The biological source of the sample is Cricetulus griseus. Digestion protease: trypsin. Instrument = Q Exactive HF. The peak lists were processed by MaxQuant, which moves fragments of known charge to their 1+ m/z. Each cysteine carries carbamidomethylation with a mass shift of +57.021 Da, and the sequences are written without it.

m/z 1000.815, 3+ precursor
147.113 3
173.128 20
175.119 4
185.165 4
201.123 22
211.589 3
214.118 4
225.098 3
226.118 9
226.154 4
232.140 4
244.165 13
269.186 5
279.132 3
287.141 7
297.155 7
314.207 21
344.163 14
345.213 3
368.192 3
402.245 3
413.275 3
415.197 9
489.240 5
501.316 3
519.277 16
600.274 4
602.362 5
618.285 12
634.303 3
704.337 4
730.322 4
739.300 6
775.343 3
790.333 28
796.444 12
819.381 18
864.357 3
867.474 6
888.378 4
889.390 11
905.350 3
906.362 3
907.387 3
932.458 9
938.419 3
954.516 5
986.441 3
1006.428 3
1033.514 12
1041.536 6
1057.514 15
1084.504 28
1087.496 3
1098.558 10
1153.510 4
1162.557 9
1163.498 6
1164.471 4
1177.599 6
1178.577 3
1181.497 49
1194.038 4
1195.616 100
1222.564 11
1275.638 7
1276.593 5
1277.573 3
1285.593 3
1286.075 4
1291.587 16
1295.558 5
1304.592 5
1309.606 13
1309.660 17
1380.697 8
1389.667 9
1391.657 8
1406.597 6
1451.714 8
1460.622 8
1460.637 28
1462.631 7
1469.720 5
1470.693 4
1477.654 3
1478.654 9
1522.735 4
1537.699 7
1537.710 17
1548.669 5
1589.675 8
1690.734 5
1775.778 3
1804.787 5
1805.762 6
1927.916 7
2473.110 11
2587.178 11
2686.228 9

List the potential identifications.
1) SLIVNSSDQETNKDGHLETLGGADSSTPK (0.99)

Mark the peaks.
y1: 147.113
a2: 173.128
b2: 201.123
y2-H2O: 226.154
y2: 244.165
b3: 314.207
y3: 345.213
b4: 413.275
y5: 519.277
y6: 634.303
y9: 819.381
y10: 932.458
y11: 1033.514
y21-NH3++: 1084.504
y12: 1162.557
y23++: 1194.038
y13: 1275.638
b25-NH3++: 1276.593
y25-H2O++: 1285.593
y25-NH3++: 1286.075
y27-H2O++: 1391.657
y15-H2O: 1451.714
y15: 1469.720
y19: 1927.916

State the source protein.
LisH domain and HEAT repeat-containing protein KIAA1468 (I79_008425, G3HD51), residues 393 to 421 (shared; other genes: 5).